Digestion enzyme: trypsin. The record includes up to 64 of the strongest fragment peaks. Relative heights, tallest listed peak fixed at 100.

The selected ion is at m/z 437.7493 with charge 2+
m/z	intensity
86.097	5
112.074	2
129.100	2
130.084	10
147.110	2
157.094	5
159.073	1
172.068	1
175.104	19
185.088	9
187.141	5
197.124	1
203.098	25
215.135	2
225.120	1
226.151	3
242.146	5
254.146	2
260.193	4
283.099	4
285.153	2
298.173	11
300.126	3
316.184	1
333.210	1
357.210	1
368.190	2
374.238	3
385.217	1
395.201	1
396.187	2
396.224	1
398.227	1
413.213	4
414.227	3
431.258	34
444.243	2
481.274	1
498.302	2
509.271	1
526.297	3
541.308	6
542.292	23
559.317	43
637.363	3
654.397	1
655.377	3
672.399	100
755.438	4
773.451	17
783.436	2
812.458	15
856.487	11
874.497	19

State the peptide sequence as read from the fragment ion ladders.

The 2+ precursor at m/z 437.7493 corresponds to a neutral mass of 873.484 Da.

y ladder from the C-terminus, baseline water + proton = 19.018:
y1 147.110: +128.092 = K
y2 260.193: +113.083 = L/I
y3 374.238: +114.045 = N
y4 431.258: +57.020 = G
y5 559.317: +128.059 = Q
y6 672.399: +113.082 = L/I
y7 773.451: +101.052 = T
From the final y ion to the full peptide (MH+): 101.04 = T

b ladder, starting at 1.007 for a proton, read from the N-terminus:
b2 203.098: +202.091 = tentatively A + M, or T + T, order unknown
b3 316.184: +113.086 = L/I
b4 444.243: +128.059 = Q

TTLQGNLK is the matched peptide, and its calculated mass is 873.492 Da. The masses do not tell L from I, so that choice is not read from the ladders.

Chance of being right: 99%
Annotation: 672.399 y6, 559.317 y5, 431.258 y4, 203.098 b2, 542.292 y5-NH3, 874.497 precursor, 175.104 a2, 773.451 y7, 298.173 b3-H2O, 130.084 y1-NH3, 185.088 b2-H2O, 86.097 immonium L/I, 242.146 internal-LQ, 413.213 internal-LQGN, 755.438 y7-H2O, 260.193 y2, 655.377 y6-NH3, 300.126 internal-QGN, 374.238 y3, 147.110 y1, 444.243 b4, 129.100 y1-H2O, 285.153 internal-GNL, 316.184 b3, 357.210 y3-NH3